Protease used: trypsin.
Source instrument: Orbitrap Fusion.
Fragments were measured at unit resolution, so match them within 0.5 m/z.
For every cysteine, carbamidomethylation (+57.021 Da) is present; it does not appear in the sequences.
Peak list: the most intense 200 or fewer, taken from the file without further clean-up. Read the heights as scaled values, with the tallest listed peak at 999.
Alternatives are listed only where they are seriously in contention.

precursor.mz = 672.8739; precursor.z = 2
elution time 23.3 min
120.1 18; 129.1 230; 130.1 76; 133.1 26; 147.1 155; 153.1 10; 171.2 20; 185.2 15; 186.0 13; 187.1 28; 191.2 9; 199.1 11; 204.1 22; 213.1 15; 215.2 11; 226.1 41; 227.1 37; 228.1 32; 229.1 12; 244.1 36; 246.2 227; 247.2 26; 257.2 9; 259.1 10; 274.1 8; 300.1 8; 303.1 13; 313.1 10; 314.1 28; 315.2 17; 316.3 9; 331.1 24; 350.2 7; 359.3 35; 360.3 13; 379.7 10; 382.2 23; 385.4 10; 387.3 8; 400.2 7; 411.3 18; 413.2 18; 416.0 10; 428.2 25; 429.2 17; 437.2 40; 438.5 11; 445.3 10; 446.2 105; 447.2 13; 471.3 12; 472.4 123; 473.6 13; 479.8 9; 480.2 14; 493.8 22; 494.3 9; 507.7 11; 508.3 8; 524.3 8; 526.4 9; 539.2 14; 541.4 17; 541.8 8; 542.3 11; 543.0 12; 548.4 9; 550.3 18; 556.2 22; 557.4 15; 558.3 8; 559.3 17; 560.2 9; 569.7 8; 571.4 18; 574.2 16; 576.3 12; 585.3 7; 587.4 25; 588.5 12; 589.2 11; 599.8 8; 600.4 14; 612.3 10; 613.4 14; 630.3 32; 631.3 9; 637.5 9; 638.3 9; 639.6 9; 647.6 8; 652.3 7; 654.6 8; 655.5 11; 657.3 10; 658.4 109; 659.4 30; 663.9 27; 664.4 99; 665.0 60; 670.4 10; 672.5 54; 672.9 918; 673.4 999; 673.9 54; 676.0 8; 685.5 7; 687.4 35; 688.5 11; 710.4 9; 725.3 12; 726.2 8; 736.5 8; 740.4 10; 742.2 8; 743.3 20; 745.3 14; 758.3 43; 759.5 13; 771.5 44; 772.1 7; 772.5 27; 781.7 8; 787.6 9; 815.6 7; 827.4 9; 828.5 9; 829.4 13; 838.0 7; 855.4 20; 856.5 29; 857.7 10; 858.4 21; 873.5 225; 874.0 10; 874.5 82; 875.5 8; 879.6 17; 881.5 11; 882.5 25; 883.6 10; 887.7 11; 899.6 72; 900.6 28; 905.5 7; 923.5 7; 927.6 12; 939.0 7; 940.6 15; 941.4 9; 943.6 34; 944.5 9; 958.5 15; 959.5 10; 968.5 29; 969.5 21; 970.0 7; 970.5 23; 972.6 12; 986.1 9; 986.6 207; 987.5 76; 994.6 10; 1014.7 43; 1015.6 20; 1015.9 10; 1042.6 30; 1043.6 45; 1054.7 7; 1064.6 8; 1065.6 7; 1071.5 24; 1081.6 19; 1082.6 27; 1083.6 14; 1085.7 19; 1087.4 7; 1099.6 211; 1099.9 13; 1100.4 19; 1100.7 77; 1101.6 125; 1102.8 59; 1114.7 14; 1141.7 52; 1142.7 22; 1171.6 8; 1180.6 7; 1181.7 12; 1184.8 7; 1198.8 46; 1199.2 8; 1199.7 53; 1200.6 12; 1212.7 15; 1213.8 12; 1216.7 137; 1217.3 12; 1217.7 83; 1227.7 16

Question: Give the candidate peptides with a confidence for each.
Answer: KDSDQLADIIVK
Confidence: firm, 99%

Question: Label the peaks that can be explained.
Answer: 147.1 = y1; 246.2 = y2; 359.3 = y3; 472.4 = y4; 587.4 = y5; 658.4 = y6; 771.5 = y7; 899.6 = y8; 1014.7 = y9; 1101.6 = y10; 1216.7 = y11; 244.1 = b2; 331.1 = b3; 446.2 = b4; 574.2 = b5; 687.4 = b6; 758.3 = b7; 873.5 = b8; 986.6 = b9; 493.8 = b9^2; 1099.6 = b10; 1198.8 = b11; 129.1 = y1-H2O; 1199.7 = y11-NH3; 226.1 = b2-H2O; 314.1 = b3-NH3; 428.2 = b4-H2O; 556.2 = b5-H2O; 740.4 = b7-H2O; 855.4 = b8-H2O; 856.5 = b8-NH3; 968.5 = b9-H2O; 1081.6 = b10-H2O; 1082.6 = b10-NH3; 663.9 = parent-H2O^2; 447.2 = b4 M+1; 473.6 = y4 M+1; 588.5 = y5 M+1; 688.5 = b6 M+1; 759.5 = b7 M+1; 857.7 = b8-NH3 M+1; 900.6 = y8 M+1; 987.5 = b9 M+1; 1015.6 = y9 M+1; 1083.6 = b10-NH3 M+1; 1102.8 = y10 M+1; 1200.6 = y11-NH3 M+1

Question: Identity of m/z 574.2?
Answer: The peak at m/z 574.2 belongs to b5, i.e. the first 5 residues (KDSDQ), charge 1+.

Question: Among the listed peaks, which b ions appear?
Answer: b2, b3, b4, b5, b6, b7, b8, b9, b10 and b11.

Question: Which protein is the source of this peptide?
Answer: Thermosome (Nmar_1792, A9A3Y8), residues 173 to 184.